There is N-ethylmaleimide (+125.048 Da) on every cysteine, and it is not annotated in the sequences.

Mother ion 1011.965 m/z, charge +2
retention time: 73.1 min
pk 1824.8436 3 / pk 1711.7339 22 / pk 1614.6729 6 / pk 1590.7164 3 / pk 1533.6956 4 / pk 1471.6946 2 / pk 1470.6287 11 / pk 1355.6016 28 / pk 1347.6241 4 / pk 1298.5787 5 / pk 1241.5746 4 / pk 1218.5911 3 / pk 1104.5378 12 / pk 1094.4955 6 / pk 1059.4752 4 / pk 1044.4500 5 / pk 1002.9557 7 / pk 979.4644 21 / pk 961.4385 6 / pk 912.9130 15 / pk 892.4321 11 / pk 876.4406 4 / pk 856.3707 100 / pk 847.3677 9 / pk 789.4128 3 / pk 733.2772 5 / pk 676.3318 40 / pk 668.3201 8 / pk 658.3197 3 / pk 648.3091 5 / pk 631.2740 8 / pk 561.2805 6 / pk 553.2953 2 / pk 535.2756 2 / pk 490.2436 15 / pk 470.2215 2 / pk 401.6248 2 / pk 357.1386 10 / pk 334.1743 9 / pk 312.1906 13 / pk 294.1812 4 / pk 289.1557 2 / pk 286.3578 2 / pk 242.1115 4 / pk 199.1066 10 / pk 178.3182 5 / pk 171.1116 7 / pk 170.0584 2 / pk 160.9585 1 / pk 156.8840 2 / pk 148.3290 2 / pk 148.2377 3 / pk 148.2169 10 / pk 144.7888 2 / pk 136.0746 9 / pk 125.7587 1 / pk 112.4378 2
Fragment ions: 171.11 a(2), 199.11 b(2), 242.11 int(PGS), 294.18 b(3)-18, 312.19 b(3), 357.14 int(PGSN[Deamidated]), 490.24 y(4), 553.30 b(6), 561.28 y(5), 648.31 y(6), 668.32 b(7), 847.37 y(17)-18(2+), 856.37 y(17)(2+), 892.43 y(8), 912.91 y(18)(2+), 961.44 y(19)(2+), 979.46 y(9), 1002.96 p-18(2+), 1094.50 y(10), 1298.58 y(12), 1355.60 y(13), 1470.63 y(14), 1533.70 b(16), 1614.67 y(16), 1711.73 y(17)
Proposed peptides:
  TPLPGSN[Deamidated]GGFDSPFSAPMSR 0.99
Chemical formula: C88H131N23O30S
Cleavages seen: 13 of 19
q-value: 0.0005
Neutral mass: 2021.915 Da
Stretches of unproven order: G5-S6, G9-F10, P13-F14, P17-R20

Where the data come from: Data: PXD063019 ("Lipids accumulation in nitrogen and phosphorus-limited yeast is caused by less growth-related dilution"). Species listed for the study: Yarrowia lipolytica and Rhodotorula toruloides. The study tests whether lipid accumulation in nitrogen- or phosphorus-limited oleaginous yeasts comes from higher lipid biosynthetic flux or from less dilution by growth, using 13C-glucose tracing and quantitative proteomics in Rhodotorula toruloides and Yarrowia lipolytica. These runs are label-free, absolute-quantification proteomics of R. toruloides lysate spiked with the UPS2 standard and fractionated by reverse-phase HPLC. Recorded for this sample: strain: IFO0880; material: cells; method: label-free data-dependent acquisition, Orbitrap Fusion Lumos. Proteins were subjected to digestion with trypsin. Acquired with HCD fragmentation.